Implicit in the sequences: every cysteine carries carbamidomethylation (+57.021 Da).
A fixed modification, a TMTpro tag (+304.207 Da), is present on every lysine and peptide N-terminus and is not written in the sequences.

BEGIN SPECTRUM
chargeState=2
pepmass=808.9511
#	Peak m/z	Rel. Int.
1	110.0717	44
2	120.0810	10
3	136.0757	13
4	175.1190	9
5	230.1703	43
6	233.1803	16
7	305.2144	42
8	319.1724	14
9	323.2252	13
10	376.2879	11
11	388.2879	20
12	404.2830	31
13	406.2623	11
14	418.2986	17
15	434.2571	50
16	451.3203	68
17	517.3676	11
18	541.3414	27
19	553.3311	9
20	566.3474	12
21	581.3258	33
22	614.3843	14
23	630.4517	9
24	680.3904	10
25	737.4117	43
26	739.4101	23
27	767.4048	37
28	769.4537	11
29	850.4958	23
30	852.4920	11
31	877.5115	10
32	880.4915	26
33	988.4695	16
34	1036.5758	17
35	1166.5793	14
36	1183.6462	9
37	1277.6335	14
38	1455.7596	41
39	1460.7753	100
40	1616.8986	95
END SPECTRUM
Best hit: EFWLGNDK (99%)
Modifications: only the fixed ones
Formula: C63[13C]14H115N13[15N]4O20
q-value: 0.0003
Observed mass: 1615.888 Da
Matched peaks: 451.32 y1; 566.35 y2; 680.39 y3; 737.41 y4; 850.50 y5; 1036.58 y6; 1183.65 y7; 434.26 b1; 581.33 b2; 767.40 b3; 880.49 b4; 1166.58 b7; 406.26 a1; 553.33 a2; 739.41 a3; 852.49 a4; 1616.90 parent; 120.08 imm F; 305.21 tag ion

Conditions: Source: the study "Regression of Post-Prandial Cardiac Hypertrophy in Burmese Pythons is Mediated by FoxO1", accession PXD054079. The sample derives from Python bivittatus. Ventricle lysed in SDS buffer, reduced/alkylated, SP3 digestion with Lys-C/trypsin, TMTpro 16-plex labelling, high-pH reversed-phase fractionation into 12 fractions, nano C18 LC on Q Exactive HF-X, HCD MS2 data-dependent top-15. Protease: trypsin. Instrument: Q Exactive HF-X. Fragment m/z values are singly charged equivalents where a charge could be assigned, and as recorded otherwise.